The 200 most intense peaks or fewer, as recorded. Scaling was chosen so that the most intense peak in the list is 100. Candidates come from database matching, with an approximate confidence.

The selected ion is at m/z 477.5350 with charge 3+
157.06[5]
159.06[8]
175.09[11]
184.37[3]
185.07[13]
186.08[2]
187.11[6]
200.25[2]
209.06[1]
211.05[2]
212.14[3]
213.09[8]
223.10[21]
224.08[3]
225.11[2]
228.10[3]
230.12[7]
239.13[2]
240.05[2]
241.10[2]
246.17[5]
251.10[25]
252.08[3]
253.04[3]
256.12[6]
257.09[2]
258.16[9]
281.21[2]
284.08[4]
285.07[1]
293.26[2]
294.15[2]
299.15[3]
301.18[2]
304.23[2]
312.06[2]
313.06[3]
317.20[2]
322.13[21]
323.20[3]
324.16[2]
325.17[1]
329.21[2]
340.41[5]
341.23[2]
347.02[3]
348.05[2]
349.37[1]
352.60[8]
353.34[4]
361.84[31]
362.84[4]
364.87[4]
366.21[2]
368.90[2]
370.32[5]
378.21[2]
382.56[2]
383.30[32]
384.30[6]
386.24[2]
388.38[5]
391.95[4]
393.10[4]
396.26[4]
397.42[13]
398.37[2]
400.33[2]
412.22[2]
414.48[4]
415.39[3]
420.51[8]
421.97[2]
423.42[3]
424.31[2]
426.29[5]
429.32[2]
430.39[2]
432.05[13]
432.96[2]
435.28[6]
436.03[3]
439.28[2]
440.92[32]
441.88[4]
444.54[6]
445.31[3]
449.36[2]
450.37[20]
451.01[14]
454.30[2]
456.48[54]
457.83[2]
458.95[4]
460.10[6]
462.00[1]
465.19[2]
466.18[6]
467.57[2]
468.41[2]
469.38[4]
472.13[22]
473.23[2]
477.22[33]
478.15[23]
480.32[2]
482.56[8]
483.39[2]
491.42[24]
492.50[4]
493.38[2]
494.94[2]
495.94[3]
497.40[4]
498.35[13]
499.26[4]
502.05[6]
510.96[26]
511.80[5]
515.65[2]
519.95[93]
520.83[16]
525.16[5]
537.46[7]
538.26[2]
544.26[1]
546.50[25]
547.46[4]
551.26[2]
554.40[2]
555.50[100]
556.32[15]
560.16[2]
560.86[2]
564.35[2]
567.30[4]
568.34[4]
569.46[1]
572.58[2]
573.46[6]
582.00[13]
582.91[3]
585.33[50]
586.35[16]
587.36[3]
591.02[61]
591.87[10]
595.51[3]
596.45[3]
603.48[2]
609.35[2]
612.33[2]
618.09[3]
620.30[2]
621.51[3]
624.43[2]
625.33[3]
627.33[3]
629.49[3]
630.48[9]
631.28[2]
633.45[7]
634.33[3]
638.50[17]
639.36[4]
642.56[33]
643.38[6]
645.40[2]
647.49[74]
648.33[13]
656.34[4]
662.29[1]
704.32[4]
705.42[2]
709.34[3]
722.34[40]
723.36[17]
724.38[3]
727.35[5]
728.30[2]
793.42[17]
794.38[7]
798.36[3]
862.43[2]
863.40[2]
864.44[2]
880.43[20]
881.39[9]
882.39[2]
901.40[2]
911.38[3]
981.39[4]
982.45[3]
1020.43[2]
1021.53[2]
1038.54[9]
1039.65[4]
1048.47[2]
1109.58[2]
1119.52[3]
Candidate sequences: {"M(ox)CAAGTSAHSDHAR": 0.99}
Modified residues: oxidation on M1
Calculated monoisotopic mass: 1429.5827 Da
Precursor mass error: +0.3 ppm
Explained intensity: 49%
Backbone bonds with an ion: 13 of 13
Measured neutral mass: 1429.583 Da
Interpreted peaks: 175.09 [y1] | 223.10 [a2] | 246.17 [y2] | 251.10 [b2] | 322.13 [b3] | 361.84 [y6²⁺] | 383.30 [y3] | 384.30 [y3 13C] | 397.42 [y7²⁺] | 440.92 [y8²⁺] | 491.42 [y9²⁺] | 498.35 [y4] | 499.26 [y4 13C] | 510.96 [y10-H2O²⁺] | 519.95 [y10²⁺] | 546.50 [y11-H2O²⁺] | 551.26 [b6] | 555.50 [y11²⁺] | 582.00 [y12-H2O²⁺] | 585.33 [y5] | 586.35 [y5 13C] | 591.02 [y12²⁺] | 642.56 [y13²⁺] | 709.34 [b8] | 722.34 [y6] | 723.36 [y6 13C] | 793.42 [y7] | 794.38 [y7 13C] | 880.43 [y8] | 881.39 [y8 13C] | 981.39 [y9] | 1038.54 [y10] | 1039.65 [y10 13C] | 1109.58 [y11]

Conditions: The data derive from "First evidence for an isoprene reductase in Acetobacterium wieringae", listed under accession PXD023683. Experimental condition: organism: enrichment culture (Acetobacterium wieringae and Comamonas sp.); material: cells; medium: H2/bicarbonate minimal medium; treatment: isoprene; time: 10 days. Cleaved with trypsin. Run on Orbitrap Fusion Lumos, fragmented with HCD. Fragment tolerance: 0.5 m/z.